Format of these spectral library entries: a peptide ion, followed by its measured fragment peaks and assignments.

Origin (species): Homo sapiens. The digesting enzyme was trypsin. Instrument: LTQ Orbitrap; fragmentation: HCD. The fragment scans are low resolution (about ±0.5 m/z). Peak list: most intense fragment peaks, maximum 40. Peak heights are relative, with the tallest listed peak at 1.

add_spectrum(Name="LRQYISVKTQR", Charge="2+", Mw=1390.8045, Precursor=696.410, peaks={200.15: 0.29, 201.11: 0.14, 212.08: 0.19, 226.05: 0.14, 227.05: 0.17, 253.18: (0.24, "b2-NH3+"), 255.13: 0.18, 258.13: 0.22, 271.20: 0.44, 272.16: 1.00, 273.15: 0.21, 536.31: 0.15, 631.80: 0.15, 657.20: 0.17, 687.40: 0.19, 687.88: (0.42, "prec-H2O++"), 688.40: (0.33, "prec-NH3++"), 692.76: 0.27, 693.33: 0.42, 693.85: 0.15, 718.42: (0.15, "y6+"), 750.85: 0.16, 814.87: 0.16, 831.48: (0.18, "y7+"), 858.31: 0.33, 858.89: 0.37, 859.37: 0.36, 859.90: 0.22, 877.52: 0.14, 907.91: 0.15, 927.06: 0.25, 927.46: 0.29, 943.41: 0.20, 943.98: 0.36, 944.45: 0.15, 988.57: (0.17, "b8+"), 1055.54: 0.22, 1056.04: 0.18, 1122.61: (0.29, "y9+"), 1123.53: (0.19, "y9+ M+1")})
Est. probability: 99%

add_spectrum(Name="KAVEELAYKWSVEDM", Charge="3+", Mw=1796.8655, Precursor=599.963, peaks={217.08: 0.20, 219.10: 0.27, 227.14: 0.22, 229.09: 0.30, 244.19: 0.39, 245.09: 0.18, 247.10: (0.21, "y2-H2O+"), 265.07: (0.71, "y2+"), 269.16: 0.21, 270.16: 0.26, 299.16: (0.30, "b3+"), 358.16: 0.21, 372.11: 0.17, 428.19: (0.21, "b4+"), 431.18: 0.19, 440.24: 0.35, 472.26: 0.16, 501.17: 0.20, 502.20: 0.17, 503.32: 1.00, 529.28: (0.18, "y8++ or a5+"), 536.31: 0.47, 536.76: 0.23, 537.31: 0.43, 557.29: (0.36, "b5+"), 564.22: 0.19, 565.30: 0.19, 568.41: 0.34, 569.06: 0.22, 582.29: 0.67, 583.25: 0.21, 670.35: (0.41, "b6+"), 671.38: 0.30, 741.46: (0.48, "b7+"), 742.41: 0.36, 804.39: 0.19, 904.45: (0.47, "b8+"), 905.50: (0.25, "b8+ M+1"), 921.47: 0.20, 1032.52: (0.21, "b9+")})
Est. probability: 99%

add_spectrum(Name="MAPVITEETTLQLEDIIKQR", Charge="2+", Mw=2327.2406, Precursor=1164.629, peaks={203.02: (0.19, "b2+"), 231.07: 0.21, 242.06: 0.22, 300.11: (0.39, "b3+"), 303.15: (0.22, "y2+"), 310.21: 0.40, 371.20: (0.29, "a4+"), 393.23: 0.22, 399.18: (0.43, "b4+"), 411.18: 0.21, 431.24: (0.21, "y3+"), 455.16: 0.21, 512.22: (0.22, "b5+"), 522.27: 0.21, 540.31: 0.19, 544.34: (0.28, "y4+"), 568.13: 0.75, 569.12: 0.20, 607.32: 0.19, 657.39: (1.00, "y5+"), 658.36: (0.35, "y5+ M+1"), 902.57: 0.25, 1014.59: (0.39, "y8+"), 1015.62: (0.26, "y8+ M+1"), 1034.49: 0.24, 1142.62: (0.41, "y9+"), 1255.72: (0.43, "y10+"), 1256.73: (0.20, "y10+ M+1"), 1356.79: (0.46, "y11+"), 1357.75: (0.40, "y11+ M+1"), 1457.84: (0.70, "y12+"), 1458.82: (0.39, "y12+ M+1"), 1586.85: (0.50, "y13+"), 1587.89: (0.43, "y13+ M+1"), 1715.88: (0.31, "y14+"), 1716.89: (0.21, "y14+ M+1"), 1816.95: (0.71, "y15+"), 1817.92: (0.83, "y15+ M+1"), 1818.99: 0.25, 1931.10: 0.30})
Est. probability: 99%

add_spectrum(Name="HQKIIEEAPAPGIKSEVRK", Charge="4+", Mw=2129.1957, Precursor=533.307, peaks={217.10: 0.12, 240.15: 0.24, 266.12: (0.16, "b2+"), 296.67: 0.26, 297.21: 0.13, 394.48: 0.13, 402.23: (0.15, "y3+"), 443.23: 0.19, 443.75: 0.13, 475.12: 0.18, 489.27: (0.21, "b4-H2O+"), 490.30: 0.17, 501.33: 0.12, 501.86: 0.12, 505.22: (0.12, "b14+++"), 507.31: (1.00, "b4+ or y9++"), 507.83: 0.45, 508.30: 0.25, 515.26: 0.15, 527.31: 0.11, 542.83: (0.13, "y10++"), 591.36: (0.47, "y11++"), 591.86: 0.29, 592.37: 0.11, 618.37: (0.57, "y5+"), 619.39: (0.14, "y5+ M+1"), 626.83: (0.23, "y12++"), 627.31: 0.15, 627.82: 0.10, 636.35: (0.12, "b12++"), 659.01: 0.10, 671.35: 0.13, 691.43: (0.13, "y13++"), 746.40: (0.22, "y6+"), 747.41: 0.18, 756.44: 0.11, 885.53: 0.10, 1013.59: (0.30, "y9+"), 1014.62: (0.16, "y9+ M+1"), 1029.47: 0.11})
Est. probability: 99%

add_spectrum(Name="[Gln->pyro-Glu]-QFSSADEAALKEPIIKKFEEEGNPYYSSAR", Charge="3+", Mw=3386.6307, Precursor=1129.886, peaks={211.12: 0.25, 242.18: 0.43, 257.15: 0.27, 313.17: 0.24, 346.06: (0.24, "b3+"), 387.18: 0.20, 397.12: 0.47, 415.13: (0.64, "b4-H2O+"), 486.20: (0.61, "b5-H2O+"), 504.19: (0.43, "b5+"), 581.31: 0.29, 619.26: (0.44, "b6+"), 748.29: (0.42, "b7+"), 819.33: (0.43, "b8+"), 820.28: (0.21, "b8+ M+1"), 843.42: (0.93, "y7+"), 844.38: (0.44, "y7+ M+1"), 890.35: (0.26, "b9+"), 957.45: (0.25, "y8+"), 1014.43: (0.26, "y9+"), 1015.46: 0.27, 1064.55: (0.33, "y18++"), 1065.04: 0.24, 1143.51: (0.37, "y10+"), 1144.48: (0.28, "y10+ M+1"), 1193.57: (0.24, "y20++"), 1194.12: 0.23, 1250.13: (0.23, "y21++"), 1260.63: (0.20, "b12+"), 1261.49: 0.22, 1272.53: (0.48, "y11+"), 1273.60: (0.41, "y11+ M+1"), 1401.55: (0.51, "y12+"), 1402.67: (0.28, "y12+ M+1"), 1548.65: (1.00, "y13+"), 1549.71: (0.75, "y13+ M+1"), 1676.70: (0.38, "y14+"), 1677.63: (0.28, "y14+ M+1"), 1804.87: (0.26, "y15+"), 1805.83: (0.25, "y15+ M+1")})
Est. probability: 99%